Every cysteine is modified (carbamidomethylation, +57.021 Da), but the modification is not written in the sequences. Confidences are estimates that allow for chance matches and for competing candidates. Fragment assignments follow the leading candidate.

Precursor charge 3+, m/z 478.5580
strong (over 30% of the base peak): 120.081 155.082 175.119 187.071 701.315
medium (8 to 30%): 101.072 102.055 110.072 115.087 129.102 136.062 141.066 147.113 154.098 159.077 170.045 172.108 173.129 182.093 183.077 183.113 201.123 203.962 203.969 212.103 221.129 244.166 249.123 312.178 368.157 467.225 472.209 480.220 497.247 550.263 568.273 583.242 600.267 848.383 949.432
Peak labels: a(1) at 101.072, Imm-E at 102.055, Imm-H at 110.072, Imm-F at 120.081, GE-CO internal at 159.077, a(2) at 172.108, VT-CO internal at 173.129, y(1) at 175.119, b(2)-H2O at 182.093, b(2)-NH3 at 183.077, VT-H2O internal at 183.113, GE internal at 187.071, VT internal at 201.123, TF-CO internal at 221.129, TF internal at 249.123, y(2) at 312.178, b(4)-H2O at 368.157, b(5)-H2O at 467.225, y(3) at 472.209, b(6)-H2O at 568.273, y(4)-NH3 at 583.242, y(4) at 600.267, y(5) at 701.315, y(6) at 848.383, y(7) at 949.432
Proposed peptides: {"QAGEVTFTQCHR": "secure, 99%"}
Mods: only the fixed ones | Formula: C59H92N20O20S | Monoisotopic mass: 1432.6517 Da | Bond coverage: 7 of 11 | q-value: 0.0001

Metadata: Cleavage enzyme: trypsin. The mass spectrometer was Q Exactive.